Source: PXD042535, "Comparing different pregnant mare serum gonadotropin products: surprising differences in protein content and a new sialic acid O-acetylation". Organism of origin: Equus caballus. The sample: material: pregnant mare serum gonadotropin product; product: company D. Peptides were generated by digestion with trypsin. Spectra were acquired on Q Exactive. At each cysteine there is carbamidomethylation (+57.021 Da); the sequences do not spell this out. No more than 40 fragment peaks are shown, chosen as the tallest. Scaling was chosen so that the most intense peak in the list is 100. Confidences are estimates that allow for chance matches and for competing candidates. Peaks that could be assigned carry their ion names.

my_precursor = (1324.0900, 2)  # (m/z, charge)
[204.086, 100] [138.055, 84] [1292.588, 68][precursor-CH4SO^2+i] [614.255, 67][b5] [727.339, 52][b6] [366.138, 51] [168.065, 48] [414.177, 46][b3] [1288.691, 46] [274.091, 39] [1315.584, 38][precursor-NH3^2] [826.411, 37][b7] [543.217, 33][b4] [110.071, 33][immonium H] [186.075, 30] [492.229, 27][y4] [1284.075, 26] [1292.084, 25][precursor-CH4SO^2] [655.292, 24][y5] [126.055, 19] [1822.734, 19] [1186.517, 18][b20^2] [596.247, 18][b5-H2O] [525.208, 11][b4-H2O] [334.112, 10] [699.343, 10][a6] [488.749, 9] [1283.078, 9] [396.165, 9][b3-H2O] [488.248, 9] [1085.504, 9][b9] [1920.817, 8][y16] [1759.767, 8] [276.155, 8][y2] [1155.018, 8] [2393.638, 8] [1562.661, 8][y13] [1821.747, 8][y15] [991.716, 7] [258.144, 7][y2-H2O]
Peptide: EFHEAIVCVGMDKSEIM[Oxidation]YTDEK
Estimated probability: 0.45
Other candidates: EFHEAIVCVGM[Oxidation]DKSEIMYTDEK, probability 0.40
These differ only in where the modification sits.
Protein: Lipocalin/cytosolic fatty-acid binding domain-containing protein (LOC100050100, A0A9L0RPN5) | Location: 158-179